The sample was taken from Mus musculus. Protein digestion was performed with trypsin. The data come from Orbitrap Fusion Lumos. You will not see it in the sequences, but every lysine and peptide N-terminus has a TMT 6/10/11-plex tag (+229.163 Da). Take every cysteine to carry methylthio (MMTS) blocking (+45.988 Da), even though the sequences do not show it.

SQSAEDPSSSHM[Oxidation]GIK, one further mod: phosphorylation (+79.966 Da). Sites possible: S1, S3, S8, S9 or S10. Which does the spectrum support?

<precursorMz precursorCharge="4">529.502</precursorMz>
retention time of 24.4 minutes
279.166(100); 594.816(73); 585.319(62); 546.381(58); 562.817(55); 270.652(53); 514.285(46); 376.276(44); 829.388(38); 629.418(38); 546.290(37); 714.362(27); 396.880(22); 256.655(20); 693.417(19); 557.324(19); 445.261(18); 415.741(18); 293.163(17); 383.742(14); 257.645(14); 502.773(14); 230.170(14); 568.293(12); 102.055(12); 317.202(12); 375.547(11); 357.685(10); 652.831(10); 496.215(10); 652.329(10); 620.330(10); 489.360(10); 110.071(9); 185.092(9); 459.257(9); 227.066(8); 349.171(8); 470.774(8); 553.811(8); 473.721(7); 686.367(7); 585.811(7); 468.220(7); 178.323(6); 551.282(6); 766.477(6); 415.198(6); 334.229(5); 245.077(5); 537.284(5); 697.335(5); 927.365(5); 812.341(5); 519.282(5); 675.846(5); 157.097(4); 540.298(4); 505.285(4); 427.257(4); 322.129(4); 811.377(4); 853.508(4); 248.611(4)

The ion evidence from b1+ at 317.202 and b2+ at 445.261 matches a modified S3 and not a modification on S1. With the modification on S3 there is a fit to y9+++ at 396.880, y8++ at 546.290 and y9++ at 594.816; with it on S8 there is not. The assignment to S3 agrees with y9+++ at 396.880, y8++ at 546.290 and y9++ at 594.816, while the assignment to S9 does not. Site = S3; peptide = SQS[Phospho]AEDPSSSHM[Oxidation]GIK.

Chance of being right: 0.99
Fragment assignments: 594.816 y9++; 585.319 b4-H3PO4+; 546.381 y3+; 562.817 y9-CH4SO++; 514.285 b3-H3PO4+; 376.276 y1+; 829.388 b6-H3PO4+; 629.418 y4-CH4SO+; 546.290 y8++; 714.362 b5-H3PO4+; 396.880 y9+++; 693.417 y4+; 445.261 b2+; 415.741 y5++; 383.742 y5-CH4SO++; 502.773 y7++; 230.170 tag ion; 102.055 Imm-E; 317.202 b1+; 652.831 y10++ 13C; 496.215 int PSSSH; 652.329 y10++; 620.330 y10-CH4SO++; 489.360 y2+; 110.071 Imm-H; 185.092 int PS; 459.257 y6++; 227.066 int ED-H2O; 470.774 y7-CH4SO++; 585.811 y9-H2O++; 766.477 y5-CH4SO+; 245.077 int ED; 537.284 y8-H2O++; 927.365 b6+; 812.341 b5+; 157.097 int PS-CO; 427.257 y6-CH4SO++; 853.508 y6-CH4SO+